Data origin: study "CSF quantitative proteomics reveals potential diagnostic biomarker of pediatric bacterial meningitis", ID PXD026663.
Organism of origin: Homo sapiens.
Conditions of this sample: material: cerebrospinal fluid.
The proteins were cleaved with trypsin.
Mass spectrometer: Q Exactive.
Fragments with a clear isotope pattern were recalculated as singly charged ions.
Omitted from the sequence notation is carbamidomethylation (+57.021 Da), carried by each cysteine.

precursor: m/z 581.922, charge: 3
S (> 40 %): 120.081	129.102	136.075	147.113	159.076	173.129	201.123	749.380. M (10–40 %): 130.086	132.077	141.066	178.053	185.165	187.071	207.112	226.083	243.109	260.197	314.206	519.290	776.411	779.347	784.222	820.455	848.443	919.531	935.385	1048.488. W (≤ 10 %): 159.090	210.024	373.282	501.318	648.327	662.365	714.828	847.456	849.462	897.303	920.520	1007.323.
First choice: DAEEDDSLANSSDLLK, carrying a sodium ion in place of a proton (+21.982 Da) at an undetermined site [probable, 90%]
Source protein: Proenkephalin-A (PENK, P01210)
Protein positions: 143-158
Observed mass: 1742.744 Da
Assigned peaks: 147.113 (y1); 260.197 (y2); 373.282 (y3); 662.365 (y6); 776.411 (y7); 847.456 (y8); 714.828 (y13^2); 779.347 (y14^2); 187.071 (b2); 784.222 (b7); 897.303 (b8); 129.102 (y1-H2O); 130.086 (y1-NH3); 159.076 (a2)